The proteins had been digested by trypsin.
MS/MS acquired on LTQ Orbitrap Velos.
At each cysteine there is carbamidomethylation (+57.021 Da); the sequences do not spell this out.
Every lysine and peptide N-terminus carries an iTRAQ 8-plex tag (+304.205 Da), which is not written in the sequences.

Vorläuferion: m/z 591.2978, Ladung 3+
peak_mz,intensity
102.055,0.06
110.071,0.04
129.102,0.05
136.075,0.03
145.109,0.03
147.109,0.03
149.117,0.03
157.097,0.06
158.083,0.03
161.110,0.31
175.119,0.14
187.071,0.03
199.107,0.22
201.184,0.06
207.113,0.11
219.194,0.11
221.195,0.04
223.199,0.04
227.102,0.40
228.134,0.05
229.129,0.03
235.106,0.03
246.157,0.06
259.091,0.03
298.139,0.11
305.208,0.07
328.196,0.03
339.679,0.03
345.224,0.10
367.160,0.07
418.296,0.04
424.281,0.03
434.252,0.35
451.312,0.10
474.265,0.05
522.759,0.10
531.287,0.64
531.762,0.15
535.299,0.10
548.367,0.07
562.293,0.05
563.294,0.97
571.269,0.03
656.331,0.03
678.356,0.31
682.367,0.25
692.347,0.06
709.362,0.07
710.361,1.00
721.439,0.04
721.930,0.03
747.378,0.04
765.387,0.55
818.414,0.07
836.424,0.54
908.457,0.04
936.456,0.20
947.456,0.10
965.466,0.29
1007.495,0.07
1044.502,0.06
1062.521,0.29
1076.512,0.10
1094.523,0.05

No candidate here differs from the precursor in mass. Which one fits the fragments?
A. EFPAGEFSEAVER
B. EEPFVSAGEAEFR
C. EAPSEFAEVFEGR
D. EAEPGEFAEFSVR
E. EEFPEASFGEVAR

Final answer: E, EEFPEASFGEVAR. Matched b and y ions per candidate: 4 for A, 4 for B, 3 for C, 2 for D and 18 for E.

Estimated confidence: secure
Peak labels: 710.36 b3; 563.29 b2; 531.29 y5; 765.39 y7; 836.42 y8; 227.10 PE internal; 434.25 b1; 678.36 y6; 1062.52 y10; 965.47 y9; 682.37 a3; 199.11 PE-28 internal; 936.46 b5; 531.76 y10^2; 175.12 y1; 207.11 SF-28 internal; 298.14 PEA internal; 947.46 y9-18; 1076.51 b7-18; 535.30 a2; 522.76 y10-18^2; 345.22 y3; 818.41 y8-18; 1007.50 b6; 102.06 imm E; 1044.50 y10-18; 692.35 b3-18; 246.16 y2; 474.27 y4; 1094.52 b7; 747.38 y7-18; 235.11 SF internal; 339.68 y6^2; 229.13 y2-17; 187.07 GE internal; 328.20 y3-17